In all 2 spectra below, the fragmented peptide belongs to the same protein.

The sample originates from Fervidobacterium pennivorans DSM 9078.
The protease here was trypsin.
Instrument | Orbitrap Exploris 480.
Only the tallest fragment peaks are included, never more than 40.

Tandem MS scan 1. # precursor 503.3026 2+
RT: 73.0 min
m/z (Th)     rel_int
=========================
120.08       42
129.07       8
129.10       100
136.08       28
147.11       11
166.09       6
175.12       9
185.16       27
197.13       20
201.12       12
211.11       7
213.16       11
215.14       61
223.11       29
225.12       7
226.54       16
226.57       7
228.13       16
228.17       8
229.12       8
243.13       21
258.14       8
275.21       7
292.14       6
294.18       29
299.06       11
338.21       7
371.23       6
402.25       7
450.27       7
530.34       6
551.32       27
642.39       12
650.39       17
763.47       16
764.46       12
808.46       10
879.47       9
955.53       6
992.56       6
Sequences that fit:
#1 EILVTGVKF (prob. 99%)
Explained peaks:
166.09  y1
294.18  y2
450.27  y4
551.32  y5
650.39  y6
763.47  y7
243.13  b2
225.12  b2-H2O
338.21  b3-H2O
215.14  a2
258.14  int. VTG
371.23  int. LVTG
120.08  immonium F

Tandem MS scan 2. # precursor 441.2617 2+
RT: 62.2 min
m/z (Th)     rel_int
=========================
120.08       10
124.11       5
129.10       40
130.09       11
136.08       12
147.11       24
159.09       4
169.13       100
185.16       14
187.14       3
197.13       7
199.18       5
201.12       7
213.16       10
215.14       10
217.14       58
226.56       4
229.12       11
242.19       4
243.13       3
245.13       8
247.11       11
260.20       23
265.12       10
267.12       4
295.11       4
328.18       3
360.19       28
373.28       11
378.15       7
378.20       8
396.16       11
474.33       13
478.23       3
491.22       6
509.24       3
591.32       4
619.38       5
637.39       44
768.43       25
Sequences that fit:
#1 LMYTLLK (prob. 99%)
Explained peaks:
147.11  y1
260.20  y2
373.28  y3
474.33  y4
637.39  y5
768.43  y6
245.13  b2
509.24  b4
129.10  y1-H2O
130.09  y1-NH3
242.19  y2-H2O
619.38  y5-H2O
217.14  a2
187.14  int. TL-CO
197.13  int. TL-H2O
215.14  int. TL
247.11  int. YT-H2O
265.12  int. YT
267.12  int. MY-CO
295.11  int. MY
360.19  int. YTL-H2O
378.15  int. MYT-H2O
378.20  int. YTL
396.16  int. MYT
136.08  immonium Y

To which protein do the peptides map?
Esterase/lipase (Ferpe_1643, H9UDV8).

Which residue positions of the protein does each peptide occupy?
LMYTLLK (11-17), EILVTGVKF (292-300).

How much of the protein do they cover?
Of 300 residues, they cover 16 (5%).